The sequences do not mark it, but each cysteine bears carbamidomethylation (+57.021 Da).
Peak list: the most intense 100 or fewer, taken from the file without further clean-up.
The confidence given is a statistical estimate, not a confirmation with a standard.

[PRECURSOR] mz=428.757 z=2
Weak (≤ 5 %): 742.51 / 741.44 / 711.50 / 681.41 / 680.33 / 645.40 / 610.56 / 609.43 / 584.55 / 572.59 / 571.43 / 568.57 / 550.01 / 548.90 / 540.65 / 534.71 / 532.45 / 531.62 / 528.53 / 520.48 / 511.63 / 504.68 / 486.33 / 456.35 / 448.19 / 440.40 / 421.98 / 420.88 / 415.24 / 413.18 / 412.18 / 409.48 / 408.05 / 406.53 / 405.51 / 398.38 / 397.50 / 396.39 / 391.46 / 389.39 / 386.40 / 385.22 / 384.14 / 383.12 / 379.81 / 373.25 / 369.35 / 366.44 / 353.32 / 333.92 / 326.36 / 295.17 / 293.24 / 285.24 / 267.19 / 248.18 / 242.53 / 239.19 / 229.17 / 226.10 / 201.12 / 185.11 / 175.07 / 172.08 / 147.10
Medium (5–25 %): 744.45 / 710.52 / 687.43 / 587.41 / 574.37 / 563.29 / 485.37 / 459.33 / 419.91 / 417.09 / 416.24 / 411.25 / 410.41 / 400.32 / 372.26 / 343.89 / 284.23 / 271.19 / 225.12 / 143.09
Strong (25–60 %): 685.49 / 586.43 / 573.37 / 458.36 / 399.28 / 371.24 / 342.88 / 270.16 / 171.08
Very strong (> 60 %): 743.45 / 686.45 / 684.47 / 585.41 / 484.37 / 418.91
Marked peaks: 143.09 is a2, 147.10 is y1, 171.08 is b2, 248.18 is y2, 284.23 is b3, 399.28 is b4, 400.32 is b4 13C, 458.36 is y4, 459.33 is y4 13C, 573.37 is y5, 574.37 is y5 13C, 609.43 is b6, 686.45 is y6, 687.43 is y6 13C, 710.52 is b7, 711.50 is b7 13C, 743.45 is y7, 744.45 is y7 13C
Plausible peptides: {"LGIDPLTK": 0.98}
Modifications: none
Chemical formula: C39H69N9O12
Matched intensity: 35%
Bond coverage: 6 of 7
Observed mass: 855.499 Da
Order not shown by the fragments: P5-L6

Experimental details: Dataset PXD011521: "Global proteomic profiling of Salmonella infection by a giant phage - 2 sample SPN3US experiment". Peptides were produced with trypsin as the protease. Mass spectrometer: LTQ Orbitrap Velos. Fragment tolerance: 0.5 m/z.